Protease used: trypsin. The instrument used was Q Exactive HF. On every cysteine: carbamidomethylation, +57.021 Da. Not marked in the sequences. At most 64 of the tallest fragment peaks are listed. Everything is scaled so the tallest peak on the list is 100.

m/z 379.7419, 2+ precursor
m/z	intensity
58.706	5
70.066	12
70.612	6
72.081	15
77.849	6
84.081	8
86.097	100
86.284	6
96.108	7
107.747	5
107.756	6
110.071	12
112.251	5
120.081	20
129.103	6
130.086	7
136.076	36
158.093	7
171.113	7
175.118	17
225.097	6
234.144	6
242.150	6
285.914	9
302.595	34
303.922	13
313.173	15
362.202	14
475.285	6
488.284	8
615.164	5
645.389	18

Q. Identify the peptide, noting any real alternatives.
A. IGLLGASK
Conf.: 99%
Not ruled out: n/a

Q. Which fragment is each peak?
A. 234.144 y2+ | 362.202 y4+ | 475.285 y5+ | 645.389 y7+ | 171.113 b2+ | 129.103 y1-H2O+ | 130.086 y1-NH3+ | 242.150 int. LGA | 84.081 imm. K-NH3 | 86.097 imm. L/I

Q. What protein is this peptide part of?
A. D-xylose 1-dehydrogenase (NADP(+), D-xylono-1,5-lactone-forming) (ASPBRDRAFT_31884, A0A1L9UEB3), residues 30 to 37.